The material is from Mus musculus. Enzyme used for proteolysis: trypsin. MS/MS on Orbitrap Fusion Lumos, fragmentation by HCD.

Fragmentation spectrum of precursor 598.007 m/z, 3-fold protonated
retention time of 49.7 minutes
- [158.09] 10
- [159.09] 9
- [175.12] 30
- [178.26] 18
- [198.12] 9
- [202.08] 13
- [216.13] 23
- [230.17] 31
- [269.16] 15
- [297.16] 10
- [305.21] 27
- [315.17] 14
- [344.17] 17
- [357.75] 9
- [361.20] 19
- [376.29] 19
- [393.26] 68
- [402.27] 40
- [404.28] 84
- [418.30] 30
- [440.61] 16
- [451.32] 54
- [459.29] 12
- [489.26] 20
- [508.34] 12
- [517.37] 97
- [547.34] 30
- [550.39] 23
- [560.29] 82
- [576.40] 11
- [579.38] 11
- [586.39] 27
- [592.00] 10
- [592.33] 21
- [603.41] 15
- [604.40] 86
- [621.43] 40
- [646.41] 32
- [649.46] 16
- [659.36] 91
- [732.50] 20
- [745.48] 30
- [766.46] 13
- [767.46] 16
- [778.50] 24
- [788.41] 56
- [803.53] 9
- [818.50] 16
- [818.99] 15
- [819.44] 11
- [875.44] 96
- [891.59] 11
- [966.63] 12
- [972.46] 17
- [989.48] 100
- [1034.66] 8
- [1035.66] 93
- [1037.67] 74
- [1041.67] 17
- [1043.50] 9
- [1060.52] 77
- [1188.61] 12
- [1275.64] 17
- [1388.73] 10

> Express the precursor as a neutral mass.
That works out to 1790.999 Da: (m/z − 1.00728) × 3.

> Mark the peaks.
158.09 y1-17, 159.09 imm W, 175.12 y1, 202.08 int. NS, 305.21 tag ion, 344.17 y2-17, 357.75 b4-18^2, 361.20 y2, 393.26 b5-18^2, 402.27 b5^2, 459.29 b6^2, 489.26 y3, 560.29 y4, 592.00 prec-18^3, 592.33 prec-17^3, 659.36 y5, 732.50 b4, 788.41 y6, 803.53 b5, 875.44 y7, 972.46 y8-17, 989.48 y8, 1043.50 y9-17, 1060.52 y9

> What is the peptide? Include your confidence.
VLSK(tmtpro)ANSEVAQWR
Confidence: 99%

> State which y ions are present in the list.
y1, y2, y3, y4, y5, y6, y7, y8 and y9.

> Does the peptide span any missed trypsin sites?
The number of missed sites is 1: after K4.

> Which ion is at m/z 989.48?
Ion y8 is the peak at m/z 989.48: the last 8 residues (NSEVAQWR), charge 1+.